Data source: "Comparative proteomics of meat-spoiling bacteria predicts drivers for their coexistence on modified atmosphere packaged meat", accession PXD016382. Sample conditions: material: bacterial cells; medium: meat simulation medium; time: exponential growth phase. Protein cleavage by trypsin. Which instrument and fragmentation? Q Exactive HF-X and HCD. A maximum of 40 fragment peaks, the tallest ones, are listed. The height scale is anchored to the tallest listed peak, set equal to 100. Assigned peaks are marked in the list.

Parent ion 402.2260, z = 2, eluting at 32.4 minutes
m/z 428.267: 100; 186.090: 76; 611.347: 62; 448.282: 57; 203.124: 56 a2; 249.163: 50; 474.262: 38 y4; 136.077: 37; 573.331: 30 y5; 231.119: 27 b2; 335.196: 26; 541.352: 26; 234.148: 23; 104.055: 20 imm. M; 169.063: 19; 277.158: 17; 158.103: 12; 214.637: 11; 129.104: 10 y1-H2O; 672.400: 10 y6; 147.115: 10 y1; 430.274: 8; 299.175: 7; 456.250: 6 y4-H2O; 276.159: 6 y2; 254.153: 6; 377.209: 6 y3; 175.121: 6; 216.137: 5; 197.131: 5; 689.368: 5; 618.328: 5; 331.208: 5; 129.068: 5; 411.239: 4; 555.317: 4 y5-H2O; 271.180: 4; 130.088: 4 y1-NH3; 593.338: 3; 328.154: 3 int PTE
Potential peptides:
- MVVPTEK, 99%
Elemental formula: C35H62N8O11S | Mass error: +14.4 ppm | Explained intensity: 28% | Backbone bonds with an ion: 6 of 6 | Measured neutral mass: 802.437 Da